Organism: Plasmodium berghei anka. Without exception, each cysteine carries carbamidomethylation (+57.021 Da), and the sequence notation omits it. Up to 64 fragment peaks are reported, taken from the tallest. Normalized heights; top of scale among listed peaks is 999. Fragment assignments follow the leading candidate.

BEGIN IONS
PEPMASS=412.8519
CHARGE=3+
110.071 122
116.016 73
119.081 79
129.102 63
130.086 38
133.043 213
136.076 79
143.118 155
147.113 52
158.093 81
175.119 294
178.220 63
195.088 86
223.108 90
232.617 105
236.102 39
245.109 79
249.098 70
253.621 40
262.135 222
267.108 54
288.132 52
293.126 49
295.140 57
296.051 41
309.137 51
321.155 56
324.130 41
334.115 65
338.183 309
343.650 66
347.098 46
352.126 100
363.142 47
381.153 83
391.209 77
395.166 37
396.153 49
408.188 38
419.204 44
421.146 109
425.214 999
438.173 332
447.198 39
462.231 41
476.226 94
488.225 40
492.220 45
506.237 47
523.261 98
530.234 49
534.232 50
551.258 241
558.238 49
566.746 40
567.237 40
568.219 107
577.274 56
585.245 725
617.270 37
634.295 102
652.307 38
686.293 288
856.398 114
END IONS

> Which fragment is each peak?
425.214 → y3
585.245 → y4
438.173 → b4
338.183 → y2
175.119 → y1
686.293 → y5
551.258 → b5
133.043 → imm C(cam)
110.071 → imm H
856.398 → y7
421.146 → b4-NH3
568.219 → y4-NH3
634.295 → b6-H2O
523.261 → a5
195.088 → internal HG
381.153 → b3
158.093 → y1-NH3
136.076 → imm Y
249.098 → internal EH-H2O
343.650 → y5++
321.155 → y2-NH3
267.108 → internal EH
534.232 → b5-NH3
293.126 → y4++
363.142 → b3-H2O
324.130 → internal EHG
567.237 → y4-H2O
488.225 → y8-H2O++
408.188 → y3-NH3
652.307 → b6

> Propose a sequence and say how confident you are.
#1 NEHGITCSYR [0.99]

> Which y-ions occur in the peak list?
y1, y2, y3, y4, y5 and y7.

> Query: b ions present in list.
b3, b4, b5 and b6.

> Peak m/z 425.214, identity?
m/z 425.214 is identified as y3, representing the last 3 residues (SYR), charge 1+.